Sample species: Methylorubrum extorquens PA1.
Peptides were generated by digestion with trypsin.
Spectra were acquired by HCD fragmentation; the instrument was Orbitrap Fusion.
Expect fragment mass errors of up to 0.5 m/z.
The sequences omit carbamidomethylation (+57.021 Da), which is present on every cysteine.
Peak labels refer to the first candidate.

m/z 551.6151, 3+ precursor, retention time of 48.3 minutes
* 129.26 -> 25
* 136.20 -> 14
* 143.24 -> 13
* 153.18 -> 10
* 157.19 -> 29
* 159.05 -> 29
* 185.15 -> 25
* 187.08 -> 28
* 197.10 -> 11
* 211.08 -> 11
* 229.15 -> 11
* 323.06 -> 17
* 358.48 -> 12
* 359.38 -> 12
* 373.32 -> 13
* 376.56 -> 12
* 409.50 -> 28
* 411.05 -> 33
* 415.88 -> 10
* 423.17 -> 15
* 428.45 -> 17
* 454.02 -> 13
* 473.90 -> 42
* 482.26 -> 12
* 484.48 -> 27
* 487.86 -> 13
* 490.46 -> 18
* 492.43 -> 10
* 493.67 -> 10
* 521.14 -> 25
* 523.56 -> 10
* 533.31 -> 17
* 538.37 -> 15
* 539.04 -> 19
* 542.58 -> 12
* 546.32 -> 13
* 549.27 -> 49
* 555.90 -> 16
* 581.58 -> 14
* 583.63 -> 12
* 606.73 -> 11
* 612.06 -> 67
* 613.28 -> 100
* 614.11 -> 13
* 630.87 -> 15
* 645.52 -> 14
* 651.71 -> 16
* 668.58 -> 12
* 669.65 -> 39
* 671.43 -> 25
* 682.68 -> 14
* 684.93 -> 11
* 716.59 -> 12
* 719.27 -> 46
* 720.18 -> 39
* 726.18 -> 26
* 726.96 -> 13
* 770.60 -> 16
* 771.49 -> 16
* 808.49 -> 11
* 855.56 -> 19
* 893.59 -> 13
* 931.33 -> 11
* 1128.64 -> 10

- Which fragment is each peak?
  a2 or b3++: 157.19
imm W: 159.05
b2: 185.15
b10++ or y7++: 428.45
y14+++: 490.46
y9++: 492.43
y10++ or b11++: 521.14
b5-H2O: 538.37
y11++: 549.27
y5: 612.06
b6: 613.28
b6 iso1: 614.11
y15++: 770.60
y7 or b10: 855.56

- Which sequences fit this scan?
  LAQGWGGGAGWHLSQK - near certain, 99%